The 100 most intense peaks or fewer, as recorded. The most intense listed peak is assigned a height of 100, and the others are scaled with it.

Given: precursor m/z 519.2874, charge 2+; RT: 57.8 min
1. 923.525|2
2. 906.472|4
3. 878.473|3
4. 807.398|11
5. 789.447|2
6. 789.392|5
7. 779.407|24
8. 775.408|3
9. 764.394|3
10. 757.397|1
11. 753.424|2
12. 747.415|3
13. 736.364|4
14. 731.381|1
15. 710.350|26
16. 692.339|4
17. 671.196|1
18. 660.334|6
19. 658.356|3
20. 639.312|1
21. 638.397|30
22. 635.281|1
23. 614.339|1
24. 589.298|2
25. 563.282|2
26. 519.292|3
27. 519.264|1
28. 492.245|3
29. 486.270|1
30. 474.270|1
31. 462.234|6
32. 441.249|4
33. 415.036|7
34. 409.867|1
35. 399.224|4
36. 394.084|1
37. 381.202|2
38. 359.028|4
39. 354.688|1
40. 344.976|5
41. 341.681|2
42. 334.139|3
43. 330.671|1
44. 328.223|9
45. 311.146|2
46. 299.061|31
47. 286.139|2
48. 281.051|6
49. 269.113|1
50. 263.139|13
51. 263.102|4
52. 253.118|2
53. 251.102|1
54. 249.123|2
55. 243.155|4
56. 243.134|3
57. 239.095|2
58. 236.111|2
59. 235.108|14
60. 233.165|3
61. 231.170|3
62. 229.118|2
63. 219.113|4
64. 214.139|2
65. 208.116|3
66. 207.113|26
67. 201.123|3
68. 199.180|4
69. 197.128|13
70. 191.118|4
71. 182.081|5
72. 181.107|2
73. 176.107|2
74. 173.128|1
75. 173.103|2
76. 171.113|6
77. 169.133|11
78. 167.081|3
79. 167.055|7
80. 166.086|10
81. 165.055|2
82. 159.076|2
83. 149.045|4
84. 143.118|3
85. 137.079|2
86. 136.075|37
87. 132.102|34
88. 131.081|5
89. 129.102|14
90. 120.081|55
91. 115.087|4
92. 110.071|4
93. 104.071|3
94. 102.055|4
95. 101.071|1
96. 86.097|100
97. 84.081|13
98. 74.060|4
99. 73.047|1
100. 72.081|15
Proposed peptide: FTKDFAPVI
Reliability: 99%
PTMs: none; Molecular formula: C51H76N10O13; Calculated monoisotopic mass: 1036.5593 Da; Precursor mass error: +0.9 ppm; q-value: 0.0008; Protein match: Regulation of nuclear pre-mRNA domain-containing protein 1A (RPRD1A, Q96P16); Protein positions: 77-85; Residues the ladder does not order: F1-T2, K3-D4
Fragment matches: 72.08: imm(V) | 74.06: imm(T) | 84.08: imm(K-NH3) | 86.10: imm(L/I) | 120.08: imm(F) | 132.10: y_1+ | 231.17: y_2+ | 249.12: b_2+ | 328.22: y_3+ | 334.14: internal-DFA | 462.23: internal-KDFA | 492.25: b_4+ | 639.31: b_5+ | 692.34: b_6-H2O+ | 710.35: b_6+ | 779.41: a_7+ | 789.39: b_7-H2O+ | 789.45: y_7+ | 807.40: b_7+ | 878.47: a_8+ | 906.47: b_8+

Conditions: Species listed for the study: Homo sapiens and Human immunodeficiency virus 1. Recorded for this sample: strain: CD4.221-C*12:02; material: B lymphoblastoid cells; treatment: HIV-1 NL4-3 PolV472A infection; genotype: virus Pol V472A mutant; time: 3 days post infection; extract: HLA class I peptides (W6/32 immunoprecipitation); fraction: odd fraction pool. Undigested sample; no protease applied. For these measurements the instrument was Q Exactive HF.